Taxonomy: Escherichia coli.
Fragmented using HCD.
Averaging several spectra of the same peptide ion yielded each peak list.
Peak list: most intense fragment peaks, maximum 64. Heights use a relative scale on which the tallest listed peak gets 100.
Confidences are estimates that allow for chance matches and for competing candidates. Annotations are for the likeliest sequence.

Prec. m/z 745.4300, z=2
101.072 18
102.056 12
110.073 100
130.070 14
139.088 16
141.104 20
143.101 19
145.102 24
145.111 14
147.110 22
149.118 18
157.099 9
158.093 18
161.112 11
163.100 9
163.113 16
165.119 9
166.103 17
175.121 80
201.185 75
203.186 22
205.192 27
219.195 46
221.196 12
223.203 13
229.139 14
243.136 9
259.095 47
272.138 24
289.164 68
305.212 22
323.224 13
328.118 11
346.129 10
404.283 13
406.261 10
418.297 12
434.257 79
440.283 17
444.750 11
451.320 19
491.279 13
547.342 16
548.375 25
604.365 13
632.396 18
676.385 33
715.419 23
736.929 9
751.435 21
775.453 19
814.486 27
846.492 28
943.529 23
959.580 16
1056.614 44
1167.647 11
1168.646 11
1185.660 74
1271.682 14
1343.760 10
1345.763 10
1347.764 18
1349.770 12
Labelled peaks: 102.056 -> imm. E; 158.093 -> y1-NH3; 175.121 -> y1; 272.138 -> y2-NH3; 289.164 -> y2; 305.212 -> whole tag; 406.261 -> a1; 434.257 -> b1; 547.342 -> b2; 676.385 -> b3; 715.419 -> y6; 736.929 -> prec-NH3²⁺; 775.453 -> b4; 814.486 -> y7; 846.492 -> b5; 943.529 -> y8; 959.580 -> b6; 1056.614 -> y9
Possible identities:
  (itraq8)-ELEVALLENR	0.99
Bond coverage: 8 of 9